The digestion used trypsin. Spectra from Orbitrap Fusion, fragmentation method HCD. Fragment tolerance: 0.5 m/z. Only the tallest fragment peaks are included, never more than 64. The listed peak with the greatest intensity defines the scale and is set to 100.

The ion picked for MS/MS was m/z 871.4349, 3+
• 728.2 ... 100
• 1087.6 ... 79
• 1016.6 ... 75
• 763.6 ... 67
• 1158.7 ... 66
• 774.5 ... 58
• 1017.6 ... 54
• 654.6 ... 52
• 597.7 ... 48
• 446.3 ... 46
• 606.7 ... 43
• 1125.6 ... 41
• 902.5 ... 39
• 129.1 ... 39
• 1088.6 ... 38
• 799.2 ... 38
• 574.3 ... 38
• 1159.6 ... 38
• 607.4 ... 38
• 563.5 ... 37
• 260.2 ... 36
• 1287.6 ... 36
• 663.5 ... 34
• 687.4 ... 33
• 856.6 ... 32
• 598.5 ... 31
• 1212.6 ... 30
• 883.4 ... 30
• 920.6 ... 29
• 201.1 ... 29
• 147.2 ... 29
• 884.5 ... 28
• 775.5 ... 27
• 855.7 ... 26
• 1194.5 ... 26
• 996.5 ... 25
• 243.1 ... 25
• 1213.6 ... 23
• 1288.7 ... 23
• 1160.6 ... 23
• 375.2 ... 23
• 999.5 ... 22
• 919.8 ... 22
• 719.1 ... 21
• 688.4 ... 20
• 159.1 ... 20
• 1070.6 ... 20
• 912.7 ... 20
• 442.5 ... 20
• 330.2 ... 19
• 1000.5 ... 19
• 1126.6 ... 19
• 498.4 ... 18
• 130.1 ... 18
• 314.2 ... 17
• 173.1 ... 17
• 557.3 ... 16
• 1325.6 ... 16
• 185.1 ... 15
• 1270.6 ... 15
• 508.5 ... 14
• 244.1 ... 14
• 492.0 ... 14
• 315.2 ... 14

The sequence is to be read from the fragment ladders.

The precursor is at m/z 871.4349, its charge is 3+, and its neutral mass is 2611.283 Da.

Reading from the C-terminal end, the y series starts at water plus a proton (19.018):
y1 147.2: +128.2 = K/Q
y2 260.2: +113.0 = L/I
y3 375.2: +115.0 = D
y4 446.3: +71.1 = A
y5 574.3: +128.0 = K/Q
y6 687.4: +113.1 = L/I
y7 774.5: +87.1 = S
y8 902.5: +128.0 = K/Q
y9 1016.6: +114.1 = N
y10 1087.6: +71.0 = A
y11 1158.7: +71.1 = A
y12 1287.6: +128.9 = E
Gap between the last y ion and the whole peptide (MH+): 1324.7 = residues left unassigned

b ions read from the N-terminal end; the starting point is a proton (1.007):
b 883.4: +882.4 = residues left unassigned
b 996.5: +113.1 = L/I
b 1125.6: +129.1 = E
b 1212.6: +87.0 = S
b 1325.6: +113.0 = L/I

Together the steps give (882.4 Da)LESLEAAN(K/Q)SL(K/Q)ADL(K/Q), with each open stretch written as its mass. Mass does not tell L from I, so L stands for either.

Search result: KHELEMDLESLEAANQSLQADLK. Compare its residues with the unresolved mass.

- KHELEMD: calculated 882.391, observed 882.4
The peptide's calculated mass is 2611.280 Da.

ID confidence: high, 99%
Annotated peaks: {"y1": 147.2, "y2": 260.2, "y3": 375.2, "y4": 446.3, "y5": 574.3, "y6": 687.4, "y7": 774.5, "y8": 902.5, "y9": 1016.6, "y10": 1087.6, "y11": 1158.7, "y12": 1287.6, "b7": 883.4, "b7^2": 442.5, "b8": 996.5, "b9": 1125.6, "b9^2": 563.5, "b10": 1212.6, "b10^2": 606.7, "b11": 1325.6, "b11^2": 663.5, "b12^2": 728.2, "b13^2": 763.6, "b14^2": 799.2, "y1-H2O": 129.1, "y2-NH3": 243.1, "y5-NH3": 557.3, "y9-NH3": 999.5, "y10-NH3": 1070.6, "y12-NH3": 1270.6, "b10-H2O": 1194.5, "b11-H2O^2": 654.6, "y7+i": 775.5, "y9+i": 1017.6, "y10+i": 1088.6, "b9+i": 1126.6, "y11+i": 1159.6, "b10+i": 1213.6, "y12+i": 1288.7}